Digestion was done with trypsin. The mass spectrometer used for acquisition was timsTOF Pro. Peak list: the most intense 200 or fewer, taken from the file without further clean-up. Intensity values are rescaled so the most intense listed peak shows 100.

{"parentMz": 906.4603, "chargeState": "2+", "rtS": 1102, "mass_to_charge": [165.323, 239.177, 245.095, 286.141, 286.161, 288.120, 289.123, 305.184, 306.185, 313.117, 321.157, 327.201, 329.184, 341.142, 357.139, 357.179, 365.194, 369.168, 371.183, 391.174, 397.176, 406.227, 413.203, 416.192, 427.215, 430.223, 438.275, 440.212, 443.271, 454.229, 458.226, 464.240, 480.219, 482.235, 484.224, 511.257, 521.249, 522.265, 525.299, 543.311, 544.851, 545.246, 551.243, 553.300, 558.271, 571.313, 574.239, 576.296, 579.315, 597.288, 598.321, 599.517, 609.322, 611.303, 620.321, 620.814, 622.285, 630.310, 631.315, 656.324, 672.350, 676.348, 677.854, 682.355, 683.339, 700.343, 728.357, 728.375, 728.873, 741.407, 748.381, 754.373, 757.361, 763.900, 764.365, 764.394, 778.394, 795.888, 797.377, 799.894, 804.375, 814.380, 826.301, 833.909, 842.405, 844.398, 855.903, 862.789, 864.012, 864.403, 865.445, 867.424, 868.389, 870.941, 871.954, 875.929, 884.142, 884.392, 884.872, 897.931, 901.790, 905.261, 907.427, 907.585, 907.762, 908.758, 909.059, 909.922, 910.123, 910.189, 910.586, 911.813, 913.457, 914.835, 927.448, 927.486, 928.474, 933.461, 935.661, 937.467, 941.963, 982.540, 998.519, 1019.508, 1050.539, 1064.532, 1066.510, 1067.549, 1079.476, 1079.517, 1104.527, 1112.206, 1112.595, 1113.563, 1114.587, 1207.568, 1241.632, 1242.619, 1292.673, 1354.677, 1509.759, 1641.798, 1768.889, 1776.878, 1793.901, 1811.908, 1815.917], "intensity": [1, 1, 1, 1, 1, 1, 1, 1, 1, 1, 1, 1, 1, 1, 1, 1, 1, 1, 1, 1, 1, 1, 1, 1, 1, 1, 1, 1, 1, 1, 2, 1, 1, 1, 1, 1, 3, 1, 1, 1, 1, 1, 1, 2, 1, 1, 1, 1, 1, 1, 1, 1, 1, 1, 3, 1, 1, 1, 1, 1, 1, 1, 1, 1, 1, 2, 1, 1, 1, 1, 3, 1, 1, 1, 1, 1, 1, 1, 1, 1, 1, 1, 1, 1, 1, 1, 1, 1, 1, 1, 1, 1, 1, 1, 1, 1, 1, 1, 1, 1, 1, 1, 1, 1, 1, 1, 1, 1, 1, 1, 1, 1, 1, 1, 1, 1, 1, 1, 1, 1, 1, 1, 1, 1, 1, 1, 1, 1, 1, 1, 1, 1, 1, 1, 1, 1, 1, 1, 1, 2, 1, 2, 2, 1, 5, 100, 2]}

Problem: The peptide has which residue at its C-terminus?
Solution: K = lysine.

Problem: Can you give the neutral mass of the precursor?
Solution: 1810.906 Da, from (m/z − 1.00728) × 2.

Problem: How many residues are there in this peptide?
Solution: Peptide length = 17 residues.

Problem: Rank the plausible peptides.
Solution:
#1 AVDATLENLHQVDTTGK (prob. 0.99)

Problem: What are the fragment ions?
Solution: 305.184 y3 | 406.227 y4 | 521.249 y5 | 620.321 y6 | 748.381 y7 | 998.519 y9 | 1354.677 y12 | 677.854 y12 2+ | 728.375 y13 2+ | 763.900 y14 2+ | 1641.798 y15 | 870.941 y16 2+ | 286.141 b3 | 357.179 b4 | 458.226 b5 | 571.313 b6 | 700.343 b7 | 814.380 b8 | 927.486 b9 | 1064.532 b10 | 754.373 b14 2+ | 867.424 y8-H2O | 1509.759 y14-NH3 | 440.212 b5-H2O | 553.300 b6-H2O | 797.377 b8-NH3 | 795.888 b15-H2O 2+ | 543.311 a6 | 672.350 a7 | 897.931 precursor-NH3 2+ | 1811.908 precursor | 728.873 y13 2+ M+1

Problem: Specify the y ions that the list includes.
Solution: y3, y4, y5, y6, y7, y9, y12, y13, y14, y15 and y16.

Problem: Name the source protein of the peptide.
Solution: Pyruvate flavodoxin/ferredoxin oxidoreductase domain protein (Amuc_0799, B2UQ98), residues 617 to 633.

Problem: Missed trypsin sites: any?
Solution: No site was missed.